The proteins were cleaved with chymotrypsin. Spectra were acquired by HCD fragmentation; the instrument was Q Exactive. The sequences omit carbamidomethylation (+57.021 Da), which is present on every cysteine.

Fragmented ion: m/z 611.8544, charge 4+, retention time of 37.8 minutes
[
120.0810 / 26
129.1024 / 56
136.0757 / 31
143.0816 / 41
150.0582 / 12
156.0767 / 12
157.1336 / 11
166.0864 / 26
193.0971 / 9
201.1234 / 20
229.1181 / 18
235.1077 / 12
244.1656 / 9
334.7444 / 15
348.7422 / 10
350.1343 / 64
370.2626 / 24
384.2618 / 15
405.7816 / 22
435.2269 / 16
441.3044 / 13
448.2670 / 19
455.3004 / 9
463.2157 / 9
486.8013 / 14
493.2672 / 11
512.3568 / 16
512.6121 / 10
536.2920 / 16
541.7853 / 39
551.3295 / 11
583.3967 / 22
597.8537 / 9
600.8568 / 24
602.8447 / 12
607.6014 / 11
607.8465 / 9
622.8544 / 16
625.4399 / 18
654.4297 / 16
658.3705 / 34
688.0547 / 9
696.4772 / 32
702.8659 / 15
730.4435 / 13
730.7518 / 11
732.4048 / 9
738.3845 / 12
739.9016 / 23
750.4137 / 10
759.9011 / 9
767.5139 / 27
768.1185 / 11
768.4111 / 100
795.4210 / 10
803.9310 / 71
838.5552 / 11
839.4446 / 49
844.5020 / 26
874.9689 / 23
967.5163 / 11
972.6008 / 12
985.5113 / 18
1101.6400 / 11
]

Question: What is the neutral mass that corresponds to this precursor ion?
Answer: Applying (m/z − 1.00728) × 4 yields 2443.388 Da.

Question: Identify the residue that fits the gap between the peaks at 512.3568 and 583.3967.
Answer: Peak-to-peak difference 71.0399; matches alanine (A), residue mass 71.0371.

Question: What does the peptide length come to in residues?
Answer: 23 amino acid residues.

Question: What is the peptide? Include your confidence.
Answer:
  AALKKALAAAGYDVEKNNSRIKL	0.99

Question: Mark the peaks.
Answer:
y13²⁺	768.4111
y14²⁺	803.9310
y15²⁺	839.4446
b2	143.0816
y11²⁺	658.3705
b7	696.4772
immonium Y	136.0757
b8	767.5139
y7	844.5020
y10²⁺	600.8568
y16²⁺	874.9689
y12²⁺	739.9016
b6	583.3967
int VE-CO	201.1234
int VE	229.1181
b5	512.3568
y14³⁺	536.2920
b13²⁺	622.8544
b4	384.2618
y8²⁺	486.8013
y8	972.6008
y9	1101.6400
precursor-NH3⁴⁺	607.6014
b9	838.5552
y21³⁺	768.1185
y13³⁺	512.6121
b7²⁺	348.7422
y14-NH3²⁺	795.4210
b10²⁺	455.3004
y13-NH3²⁺	759.9011
precursor-NH3⁴⁺ iso1	607.8465